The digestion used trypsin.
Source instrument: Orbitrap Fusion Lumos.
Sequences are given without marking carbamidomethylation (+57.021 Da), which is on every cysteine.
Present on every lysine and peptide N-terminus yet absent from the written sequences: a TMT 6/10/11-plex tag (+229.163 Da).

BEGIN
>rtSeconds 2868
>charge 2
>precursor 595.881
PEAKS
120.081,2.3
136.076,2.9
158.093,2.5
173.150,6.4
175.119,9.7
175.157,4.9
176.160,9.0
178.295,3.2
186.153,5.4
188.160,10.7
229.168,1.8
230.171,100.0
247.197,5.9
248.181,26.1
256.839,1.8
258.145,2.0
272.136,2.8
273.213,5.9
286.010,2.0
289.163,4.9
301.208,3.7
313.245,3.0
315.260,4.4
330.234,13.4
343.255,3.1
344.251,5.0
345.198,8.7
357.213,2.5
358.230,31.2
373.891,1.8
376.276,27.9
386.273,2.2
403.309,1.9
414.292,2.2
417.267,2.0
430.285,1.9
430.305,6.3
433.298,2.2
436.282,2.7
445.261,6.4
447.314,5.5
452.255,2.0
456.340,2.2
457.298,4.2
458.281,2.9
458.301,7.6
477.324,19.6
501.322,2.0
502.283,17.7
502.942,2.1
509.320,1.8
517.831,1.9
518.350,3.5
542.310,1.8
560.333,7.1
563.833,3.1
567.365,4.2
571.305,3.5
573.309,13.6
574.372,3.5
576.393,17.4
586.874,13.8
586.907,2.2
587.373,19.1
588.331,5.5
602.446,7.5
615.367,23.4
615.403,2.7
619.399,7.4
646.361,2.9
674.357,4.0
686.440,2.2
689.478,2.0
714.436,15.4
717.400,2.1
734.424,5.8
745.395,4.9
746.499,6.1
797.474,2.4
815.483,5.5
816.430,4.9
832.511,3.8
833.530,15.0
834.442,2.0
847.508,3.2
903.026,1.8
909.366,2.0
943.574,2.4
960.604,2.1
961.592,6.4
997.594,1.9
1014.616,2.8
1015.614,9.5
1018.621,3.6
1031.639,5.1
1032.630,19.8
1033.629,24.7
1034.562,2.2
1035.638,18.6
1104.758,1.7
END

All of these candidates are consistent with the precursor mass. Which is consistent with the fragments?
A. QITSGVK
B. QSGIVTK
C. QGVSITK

Best fit: B

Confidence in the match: 99%
Interpreted peaks: cleaved tag 230.17, internal SGI 258.15, a1 330.23, internal SGIV 357.21, b1 358.23, y1 376.28, y6++ 417.27, b2 445.26, y2 477.32, b3 502.28, y3 576.39, parent-H2O++ 586.87, a4 587.37, b4 615.37, a5 686.44, y4 689.48, b5 714.44, y5 746.50, b6-H2O 797.47, b6 815.48, y6 833.53
Probably co-isolated: DIDTAAK (2+, m/z 596.36): y2 447.31, b2 458.28, y3 518.35, b3 573.31, y4 619.40, b4 674.36, y5 734.42, b5 745.40, b6 816.43, y6 847.51